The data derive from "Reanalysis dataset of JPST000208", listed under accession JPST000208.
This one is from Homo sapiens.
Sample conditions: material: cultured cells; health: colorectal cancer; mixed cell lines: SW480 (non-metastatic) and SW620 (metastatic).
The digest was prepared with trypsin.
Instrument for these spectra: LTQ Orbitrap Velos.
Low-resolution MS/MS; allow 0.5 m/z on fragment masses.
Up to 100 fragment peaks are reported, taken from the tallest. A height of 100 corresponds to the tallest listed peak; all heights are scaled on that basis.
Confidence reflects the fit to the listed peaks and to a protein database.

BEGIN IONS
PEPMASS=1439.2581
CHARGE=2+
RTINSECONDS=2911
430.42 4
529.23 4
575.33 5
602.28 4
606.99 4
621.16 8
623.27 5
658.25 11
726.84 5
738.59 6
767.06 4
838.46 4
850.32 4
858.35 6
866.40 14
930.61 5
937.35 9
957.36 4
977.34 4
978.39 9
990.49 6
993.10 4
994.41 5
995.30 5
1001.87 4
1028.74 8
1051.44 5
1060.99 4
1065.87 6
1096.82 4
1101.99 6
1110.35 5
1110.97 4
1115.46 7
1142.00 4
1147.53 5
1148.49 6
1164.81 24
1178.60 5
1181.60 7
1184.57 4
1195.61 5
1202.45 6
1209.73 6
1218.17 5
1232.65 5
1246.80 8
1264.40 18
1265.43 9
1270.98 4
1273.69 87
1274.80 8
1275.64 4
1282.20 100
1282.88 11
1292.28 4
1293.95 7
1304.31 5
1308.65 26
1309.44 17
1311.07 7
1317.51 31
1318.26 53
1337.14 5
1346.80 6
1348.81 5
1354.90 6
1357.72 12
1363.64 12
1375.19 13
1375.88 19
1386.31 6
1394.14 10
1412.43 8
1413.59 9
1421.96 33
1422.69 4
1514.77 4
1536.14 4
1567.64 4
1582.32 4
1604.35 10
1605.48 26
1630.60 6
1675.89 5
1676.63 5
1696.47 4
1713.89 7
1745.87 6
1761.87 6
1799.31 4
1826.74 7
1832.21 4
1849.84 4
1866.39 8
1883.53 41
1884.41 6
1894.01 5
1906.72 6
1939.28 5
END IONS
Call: KNHEEEVKGLQAQIASSGLTVEVDAPK
Probability: 0.99
Mods: none
Elemental formula: C123H205N35O44
Theoretical neutral mass: 2876.4880 Da
Precursor error: +4.8 ppm
Intensity explained: 41%
Backbone bonds with an ion: 15 of 26
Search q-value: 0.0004
Protein: Keratin, type I cytoskeletal 18 (KRT18, P05783)
Position in protein: 215-241
Protein's organism: Homo sapiens
Residues the ladder does not order: H3-V7, Q11-A12, Q13-I14, G18-L19, T20-V21, V23-D24, A25-K27
Fragment assignments: y5 (529.23); b5-NH3 (621.16); y6 (658.25); y8 (858.35); b7 (866.40); b8-NH3 (977.34); b8 (994.41); b9 (1051.44); y11 (1115.46); b10-NH3 (1147.53); b10 (1164.81); y12-H2O (1184.57); y12 (1202.45); y13 (1273.69); y13+i (1274.80); b24^2 (1282.20); y25^2 (1318.26); b12-NH3 (1346.80); b12 (1363.64); y26^2 (1375.19); y15 (1514.77); b15 (1675.89); y17 (1713.89); b16-NH3 (1745.87); b17 (1849.84)